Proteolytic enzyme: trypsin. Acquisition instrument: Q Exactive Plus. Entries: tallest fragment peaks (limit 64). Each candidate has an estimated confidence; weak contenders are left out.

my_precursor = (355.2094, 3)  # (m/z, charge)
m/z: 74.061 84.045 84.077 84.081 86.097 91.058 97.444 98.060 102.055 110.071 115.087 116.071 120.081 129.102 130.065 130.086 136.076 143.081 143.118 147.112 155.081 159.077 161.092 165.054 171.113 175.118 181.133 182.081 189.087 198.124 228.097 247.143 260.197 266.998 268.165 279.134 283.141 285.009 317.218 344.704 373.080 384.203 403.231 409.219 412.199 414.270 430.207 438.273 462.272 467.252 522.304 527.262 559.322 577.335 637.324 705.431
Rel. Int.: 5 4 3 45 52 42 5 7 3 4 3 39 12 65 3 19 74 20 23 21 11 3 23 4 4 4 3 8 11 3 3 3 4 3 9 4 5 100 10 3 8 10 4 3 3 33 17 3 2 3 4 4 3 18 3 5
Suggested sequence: STGLKYPGIK, firm
Mods: none
Formula: C49H82N12O14
Calculated mass: 1062.6073 Da
Error: -0.9 ppm
Intensity explained: 51%
Bond coverage: 7 of 9
Precursor neutral mass: 1062.606 Da
Specificity: one end was not made by the enzyme
Ion assignments:
mz,ion
74.061,y1++
84.081,Imm-K-NH3
86.097,Imm-L/I
129.102,y1-H2O
130.086,y1-NH3
136.076,Imm-Y
147.112,y1
161.092,a2
189.087,b2
228.097,b3-H2O
260.197,y2
268.165,internal PGI
317.218,y3
344.704,y6-NH3++
414.270,y4
438.273,y8++
462.272,internal GLKY
577.335,y5
705.431,y6